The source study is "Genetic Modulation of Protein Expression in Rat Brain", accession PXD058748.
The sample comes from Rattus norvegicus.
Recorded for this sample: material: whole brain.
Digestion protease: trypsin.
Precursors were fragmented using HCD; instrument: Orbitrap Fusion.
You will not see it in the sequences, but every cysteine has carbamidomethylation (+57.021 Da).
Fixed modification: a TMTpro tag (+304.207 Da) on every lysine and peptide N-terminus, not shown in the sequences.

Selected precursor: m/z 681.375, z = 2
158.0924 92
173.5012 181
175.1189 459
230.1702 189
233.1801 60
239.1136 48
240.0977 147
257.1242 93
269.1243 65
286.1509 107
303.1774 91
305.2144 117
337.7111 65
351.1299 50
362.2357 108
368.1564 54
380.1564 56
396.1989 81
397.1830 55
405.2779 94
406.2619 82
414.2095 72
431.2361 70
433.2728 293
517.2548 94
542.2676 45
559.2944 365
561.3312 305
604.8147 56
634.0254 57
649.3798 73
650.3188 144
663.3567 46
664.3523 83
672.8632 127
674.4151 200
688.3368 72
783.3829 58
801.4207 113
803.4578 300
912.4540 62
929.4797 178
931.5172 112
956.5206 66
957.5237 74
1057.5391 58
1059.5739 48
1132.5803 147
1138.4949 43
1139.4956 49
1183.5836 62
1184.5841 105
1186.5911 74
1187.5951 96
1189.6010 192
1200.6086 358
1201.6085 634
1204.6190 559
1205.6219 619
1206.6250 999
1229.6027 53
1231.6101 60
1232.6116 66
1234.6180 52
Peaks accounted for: 175.12 = y1 +R, 303.18 = y2 +Q, 431.24 = y3 +Q, 559.29 = y4 +Q, 688.34 = y5 +E, 801.42 = y6 +L, 929.48 = y7 +Q, 433.27 = b1 +Q, 561.33 = b2 +Q, 674.42 = b3 +L, 803.46 = b4 +E, 931.52 = b5 +Q, 1059.57 = b6 +Q, 158.09 = y1-NH3, 286.15 = y2-NH3, 414.21 = y3-NH3, 542.27 = y4-NH3, 912.45 = y7-NH3, 405.28 = a1, 672.86 = precursor-NH3^2+, 305.21 = whole tag
Candidate sequences:
* QQLEQQQR - 99%
Mods: only the fixed ones; Theoretical neutral mass: 1360.7384 Da; Explained intensity: 34%; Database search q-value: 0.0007; Source protein: non-specific serine/threonine protein kinase (Tnik, A0A0G2K490); Location: 371-378; Residues the ladder does not order: none